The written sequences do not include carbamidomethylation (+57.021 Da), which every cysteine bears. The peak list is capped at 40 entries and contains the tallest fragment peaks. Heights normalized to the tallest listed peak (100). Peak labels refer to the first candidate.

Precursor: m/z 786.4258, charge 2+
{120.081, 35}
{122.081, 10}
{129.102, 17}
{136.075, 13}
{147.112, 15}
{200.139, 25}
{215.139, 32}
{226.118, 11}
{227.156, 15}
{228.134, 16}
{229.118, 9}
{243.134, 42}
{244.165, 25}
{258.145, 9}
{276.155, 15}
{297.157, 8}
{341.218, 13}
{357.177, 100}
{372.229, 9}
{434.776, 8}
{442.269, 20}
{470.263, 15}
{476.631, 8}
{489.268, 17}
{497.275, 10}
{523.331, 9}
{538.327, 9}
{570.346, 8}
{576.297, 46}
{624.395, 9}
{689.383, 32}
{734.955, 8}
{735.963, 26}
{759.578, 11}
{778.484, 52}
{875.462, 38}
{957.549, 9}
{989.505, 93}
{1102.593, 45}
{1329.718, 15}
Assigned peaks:
- 147.112: y(1)
- 276.155: y(2)
- 489.268: y(4)
- 576.297: y(5)
- 689.383: y(6)
- 875.462: y(7)
- 989.505: y(8)
- 1102.593: y(9)
- 1329.718: y(11)
- 243.134: b(2)
- 357.177: b(3)
- 470.263: b(4)
- 129.102: y(1)-H2O
- 258.145: y(2)-H2O
- 215.139: a(2)
- 442.269: a(4)
- 200.139: NL-CO internal
- 228.134: NL internal
- 229.118: VE internal
- 341.218: NLL internal
Rank 1: IENLLNWLSNVEK
Probability correct: 99%
Modified residues: none; Molecular formula: C71H114N18O22; Mass error: +1.0 ppm; Bonds covered: 10 of 12; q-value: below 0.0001; Measured neutral mass: 1570.837 Da

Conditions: The origin of the sample is Rattus norvegicus. Protease: trypsin. Tandem mass spectra were obtained on Q Exactive.